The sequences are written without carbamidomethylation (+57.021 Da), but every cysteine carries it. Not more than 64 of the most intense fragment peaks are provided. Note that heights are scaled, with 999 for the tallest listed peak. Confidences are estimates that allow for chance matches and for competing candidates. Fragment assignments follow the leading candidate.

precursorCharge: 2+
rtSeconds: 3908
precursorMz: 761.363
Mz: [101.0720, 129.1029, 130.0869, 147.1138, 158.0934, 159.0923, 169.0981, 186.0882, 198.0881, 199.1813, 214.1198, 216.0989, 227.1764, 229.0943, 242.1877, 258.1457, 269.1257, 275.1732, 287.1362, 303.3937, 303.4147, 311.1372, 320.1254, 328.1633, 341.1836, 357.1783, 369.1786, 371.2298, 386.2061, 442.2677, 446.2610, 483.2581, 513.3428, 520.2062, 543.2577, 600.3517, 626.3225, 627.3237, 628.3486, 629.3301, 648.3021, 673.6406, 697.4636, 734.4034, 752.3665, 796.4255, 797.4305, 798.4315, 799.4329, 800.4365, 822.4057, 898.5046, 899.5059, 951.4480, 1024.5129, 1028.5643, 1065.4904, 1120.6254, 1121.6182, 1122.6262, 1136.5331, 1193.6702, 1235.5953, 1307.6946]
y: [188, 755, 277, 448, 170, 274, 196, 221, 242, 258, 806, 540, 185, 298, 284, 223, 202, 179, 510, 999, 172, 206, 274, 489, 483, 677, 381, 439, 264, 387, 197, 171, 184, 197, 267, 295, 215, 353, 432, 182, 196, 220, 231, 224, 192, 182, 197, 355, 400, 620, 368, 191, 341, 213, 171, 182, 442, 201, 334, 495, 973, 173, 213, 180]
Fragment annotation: a1 101.0720; y1-H2O 129.1029; y1-NH3 130.0869; y1 147.1138; b2-H2O 198.0881; b2 216.0989; SAV internal 258.1457; b3-H2O 269.1257; b3 287.1362; b4-NH3 369.1786; b4 386.2061; y4 446.2610; precursor-H2O(2+) 752.3665; y8 822.4057; y9 951.4480; y10 1065.4904; y11 1136.5331; y12 1235.5953
Assignment: QSAVANESGTMAEVK (90%)
Formula: C61H104N18O25S; Theoretical neutral mass: 1520.7141 Da; Bond coverage: 8 of 14; Species: Drosophila melanogaster

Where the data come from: Sample origin: Drosophila melanogaster. Proteins were cut into peptides with trypsin. Fragmentation | HCD.